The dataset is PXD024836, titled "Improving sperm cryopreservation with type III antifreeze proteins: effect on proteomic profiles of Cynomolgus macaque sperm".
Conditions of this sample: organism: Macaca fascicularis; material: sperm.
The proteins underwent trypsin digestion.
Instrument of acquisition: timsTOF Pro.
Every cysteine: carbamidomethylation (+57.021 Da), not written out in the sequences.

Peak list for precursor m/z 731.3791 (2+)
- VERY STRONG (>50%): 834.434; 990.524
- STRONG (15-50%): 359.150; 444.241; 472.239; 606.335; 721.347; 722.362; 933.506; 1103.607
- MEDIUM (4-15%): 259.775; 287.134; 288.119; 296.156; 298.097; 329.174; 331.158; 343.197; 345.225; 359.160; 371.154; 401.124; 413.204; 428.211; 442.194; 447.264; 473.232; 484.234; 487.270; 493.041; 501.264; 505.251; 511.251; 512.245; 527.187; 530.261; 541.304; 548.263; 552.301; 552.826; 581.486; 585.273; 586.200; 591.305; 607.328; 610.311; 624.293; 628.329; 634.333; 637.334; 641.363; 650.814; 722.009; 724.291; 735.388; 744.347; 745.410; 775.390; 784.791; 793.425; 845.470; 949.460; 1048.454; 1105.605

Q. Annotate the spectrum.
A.
345.225,y(3) +IGR
606.335,y(5) +FN
834.434,y(7) +LD
933.506,y(8) +V
990.524,y(9) +G
1103.607,y(10) +L
288.119,b(3) +TGE
359.160,b(4) +A
472.239,b(5) +L
628.329,b(7) +GV
511.251,b(6)-H2O
610.311,b(7)-H2O
331.158,a(4)
444.241,a(5)

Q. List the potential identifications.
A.
1. TGEALGVLDFNIGR, very high, 99%

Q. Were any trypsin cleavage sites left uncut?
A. Missed sites: 0.

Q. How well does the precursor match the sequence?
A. Using the theoretical m/z of 731.3884, one obtains an error of -12.8 ppm.

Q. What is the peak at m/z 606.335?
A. The identity of the m/z 606.335 peak is y(5): the last 5 residues (FNIGR), charge 1+.

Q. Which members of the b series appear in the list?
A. b3, b4, b5 and b7.